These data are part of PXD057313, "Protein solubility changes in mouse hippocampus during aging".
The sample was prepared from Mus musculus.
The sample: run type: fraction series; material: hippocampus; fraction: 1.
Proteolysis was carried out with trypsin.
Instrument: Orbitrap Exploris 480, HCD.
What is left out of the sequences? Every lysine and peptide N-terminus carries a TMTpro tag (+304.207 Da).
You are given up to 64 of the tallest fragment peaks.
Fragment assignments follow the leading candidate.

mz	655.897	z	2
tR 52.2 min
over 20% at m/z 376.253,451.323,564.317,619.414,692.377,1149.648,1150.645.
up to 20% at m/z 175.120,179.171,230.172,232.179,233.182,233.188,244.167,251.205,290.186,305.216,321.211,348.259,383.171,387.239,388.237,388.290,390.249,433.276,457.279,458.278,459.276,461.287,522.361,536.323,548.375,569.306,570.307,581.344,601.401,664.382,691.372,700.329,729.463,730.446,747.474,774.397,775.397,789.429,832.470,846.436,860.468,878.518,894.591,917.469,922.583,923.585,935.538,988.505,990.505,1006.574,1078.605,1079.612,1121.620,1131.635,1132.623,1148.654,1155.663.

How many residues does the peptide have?
The peptide is 7 residues long.

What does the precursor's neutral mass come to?
In daltons, 1309.779, from (m/z − 1.00728) × 2.

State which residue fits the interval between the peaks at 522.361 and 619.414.
Gap: 97.053 | Match: proline (P) | Residue mass: 97.053

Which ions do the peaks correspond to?
619.414 y3, 692.377 b4, 564.317 b3, 451.323 y1, 376.253 b1, 664.382 a4, 433.276 b2, 305.216 intact tag, 935.538 y6, 536.323 a3, 730.446 y4-NH3, 860.468 b6, 348.259 a1, 747.474 y4, 522.361 y2, 729.463 y4-H2O, 832.470 a6, 789.429 b5, 878.518 y5, 601.401 y3-H2O

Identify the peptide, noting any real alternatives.
AGMQPAK
ID confidence: 99%

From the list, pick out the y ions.
y1, y2, y3, y4, y5 and y6.

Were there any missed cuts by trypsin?
Zero.

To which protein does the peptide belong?
Protein ZNF365 (Znf365, Q8BG89), residues 356 to 362; it is shared, with other genes numbering 1.